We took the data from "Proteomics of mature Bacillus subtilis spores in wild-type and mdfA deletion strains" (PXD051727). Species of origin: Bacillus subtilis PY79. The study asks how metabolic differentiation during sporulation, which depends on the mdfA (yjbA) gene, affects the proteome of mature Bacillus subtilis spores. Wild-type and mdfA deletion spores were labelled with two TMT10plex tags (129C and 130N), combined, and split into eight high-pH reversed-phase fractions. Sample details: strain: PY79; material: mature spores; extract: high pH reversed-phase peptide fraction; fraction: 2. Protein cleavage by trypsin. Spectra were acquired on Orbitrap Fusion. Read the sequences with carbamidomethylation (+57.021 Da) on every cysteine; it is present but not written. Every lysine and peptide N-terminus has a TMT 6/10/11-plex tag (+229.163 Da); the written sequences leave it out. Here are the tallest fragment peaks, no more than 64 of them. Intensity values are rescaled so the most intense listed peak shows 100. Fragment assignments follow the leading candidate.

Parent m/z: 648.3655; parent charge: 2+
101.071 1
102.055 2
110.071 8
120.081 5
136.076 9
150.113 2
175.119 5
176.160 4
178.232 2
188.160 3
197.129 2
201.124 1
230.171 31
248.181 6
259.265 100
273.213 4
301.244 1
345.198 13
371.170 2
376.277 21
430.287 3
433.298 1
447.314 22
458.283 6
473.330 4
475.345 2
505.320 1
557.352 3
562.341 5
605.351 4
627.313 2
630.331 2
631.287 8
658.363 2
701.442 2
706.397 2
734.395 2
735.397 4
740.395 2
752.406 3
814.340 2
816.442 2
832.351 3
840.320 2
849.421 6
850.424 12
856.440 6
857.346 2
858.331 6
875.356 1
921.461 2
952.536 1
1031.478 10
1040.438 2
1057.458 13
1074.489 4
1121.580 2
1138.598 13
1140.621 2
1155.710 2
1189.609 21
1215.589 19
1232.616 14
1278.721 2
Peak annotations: imm E at 102.055, imm F at 120.081, intact tag at 230.171, y1 at 376.277, a2 at 430.287, y2 at 447.314, b2 at 458.283, y3 at 562.341, b3 at 605.351, a4 at 706.397, b4 at 734.395, b5 at 849.421
Proposed sequence: LDFEDAK - 0.95
Modifications: only the fixed ones
Calculated mass: 1294.7175 Da
Share of listed intensity explained: 24%
Bonds covered: 5 of 6
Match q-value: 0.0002
Measured neutral mass: 1294.716 Da